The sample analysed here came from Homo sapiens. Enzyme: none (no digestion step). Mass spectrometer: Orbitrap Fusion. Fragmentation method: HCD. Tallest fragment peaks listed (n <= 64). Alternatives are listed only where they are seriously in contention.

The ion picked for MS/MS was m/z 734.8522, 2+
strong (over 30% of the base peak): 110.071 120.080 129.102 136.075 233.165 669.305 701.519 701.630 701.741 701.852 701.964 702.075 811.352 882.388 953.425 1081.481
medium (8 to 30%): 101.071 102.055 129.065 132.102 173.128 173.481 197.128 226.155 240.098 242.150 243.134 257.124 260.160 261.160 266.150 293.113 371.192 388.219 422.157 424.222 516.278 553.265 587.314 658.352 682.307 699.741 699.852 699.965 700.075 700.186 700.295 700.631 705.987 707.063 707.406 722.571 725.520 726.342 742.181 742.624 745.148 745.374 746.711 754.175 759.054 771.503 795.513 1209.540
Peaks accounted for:
| m/z | ion |
|---|---|
| 101.071 | imm Q |
| 102.055 | imm E |
| 120.080 | imm F |
| 132.102 | y1 |
| 136.075 | imm Y |
| 233.165 | a2 |
| 242.150 | y2-H2O |
| 243.134 | y2-NH3 |
| 260.160 | y2 |
| 261.160 | b2 |
| 371.192 | y3-NH3 |
| 388.219 | y3 |
| 422.157 | int(YEE) |
| 424.222 | b3 |
| 516.278 | y4 |
| 553.265 | b4 |
| 587.314 | y5 |
| 658.352 | y6 |
| 682.307 | b5 |
| 726.342 | prec-NH3²⁺ |
| 811.352 | b6 |
| 882.388 | b7 |
| 953.425 | b8 |
| 1081.481 | b9 |
| 1209.540 | b10 |
Matches:
1. FLYEEEAAQQQL - 99%
PTMs: none
Elemental formula: C66H97N15O23
Monoisotopic mass: 1467.6882 Da
Share of listed intensity explained: 39%
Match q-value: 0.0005
Protein match: 3'-5' exoribonuclease HELZ2 (HELZ2, Q9BYK8)
Residues whose order the peaks leave open: F1-L2